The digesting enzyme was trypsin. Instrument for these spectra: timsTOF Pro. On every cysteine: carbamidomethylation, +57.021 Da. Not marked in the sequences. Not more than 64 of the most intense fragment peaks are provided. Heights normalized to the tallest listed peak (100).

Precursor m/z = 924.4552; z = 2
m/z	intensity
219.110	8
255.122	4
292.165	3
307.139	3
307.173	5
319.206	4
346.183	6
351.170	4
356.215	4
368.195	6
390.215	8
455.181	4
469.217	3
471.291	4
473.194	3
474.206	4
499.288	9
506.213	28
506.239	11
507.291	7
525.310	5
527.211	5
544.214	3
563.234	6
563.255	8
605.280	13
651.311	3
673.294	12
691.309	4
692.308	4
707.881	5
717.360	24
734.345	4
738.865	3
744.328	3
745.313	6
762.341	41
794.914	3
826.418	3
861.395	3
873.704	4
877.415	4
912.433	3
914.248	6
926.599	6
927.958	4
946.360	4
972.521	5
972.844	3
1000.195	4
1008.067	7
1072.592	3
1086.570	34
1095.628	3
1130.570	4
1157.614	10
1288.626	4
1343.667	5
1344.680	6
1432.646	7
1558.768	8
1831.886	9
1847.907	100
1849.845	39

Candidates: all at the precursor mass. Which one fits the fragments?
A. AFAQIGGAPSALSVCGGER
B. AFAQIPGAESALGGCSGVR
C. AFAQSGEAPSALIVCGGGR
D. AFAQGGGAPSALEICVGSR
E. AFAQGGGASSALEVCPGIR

Which one? C, AFAQSGEAPSALIVCGGGR.

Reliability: confident
Labelled peaks: 219.110: b2; 346.183: y4; 506.213: y5; 605.280: y6; 673.294: b7-H2O; 691.309: b7; 734.345: a8; 744.328: b8-H2O; 745.313: b8-NH3; 762.341: b8; 1086.570: y11; 1130.570: b12; 1157.614: y12; 1343.667: y14; 1344.680: y14 isotope; 1558.768: y16; 1847.907: parent